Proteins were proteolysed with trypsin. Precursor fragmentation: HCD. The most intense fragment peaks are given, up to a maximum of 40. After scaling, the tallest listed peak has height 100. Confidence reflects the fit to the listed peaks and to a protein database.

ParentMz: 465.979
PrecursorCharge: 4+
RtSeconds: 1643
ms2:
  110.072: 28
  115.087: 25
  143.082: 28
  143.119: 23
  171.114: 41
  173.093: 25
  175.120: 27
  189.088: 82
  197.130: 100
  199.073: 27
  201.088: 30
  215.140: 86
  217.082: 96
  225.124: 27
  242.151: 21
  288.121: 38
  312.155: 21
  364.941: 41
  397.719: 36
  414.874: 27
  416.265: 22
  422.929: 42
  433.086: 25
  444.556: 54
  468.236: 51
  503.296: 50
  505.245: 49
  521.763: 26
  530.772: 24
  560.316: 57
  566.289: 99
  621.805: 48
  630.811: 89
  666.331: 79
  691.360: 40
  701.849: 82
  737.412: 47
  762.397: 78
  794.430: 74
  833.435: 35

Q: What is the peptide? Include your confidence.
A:
1. ELSEAAEAQ[Deamidated]HGPHSAVAR: 99%

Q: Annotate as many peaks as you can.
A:
m/z 566.29: y11^2
m/z 217.08: internal SE
m/z 630.81: y12^2
m/z 215.14: a2
m/z 189.09: internal SE-CO
m/z 701.85: y14^2
m/z 666.33: y13^2
m/z 794.43: y8
m/z 444.56: y13^3
m/z 468.24: y14^3
m/z 503.30: y5
m/z 621.81: y12-H2O^2
m/z 737.41: y7
m/z 171.11: internal AV
m/z 288.12: internal SEA
m/z 397.72: y8^2
m/z 201.09: internal EA
m/z 110.07: Imm-H
m/z 143.08: internal AA
m/z 175.12: y1
m/z 199.07: internal SE-H2O
m/z 225.12: b2-H2O
m/z 521.76: y10-H2O^2
m/z 173.09: internal EA-CO
m/z 115.09: internal AA-CO
m/z 530.77: y10^2
m/z 143.12: internal AV-CO
m/z 416.27: y4
m/z 312.16: b3-H2O
m/z 242.15: internal AVA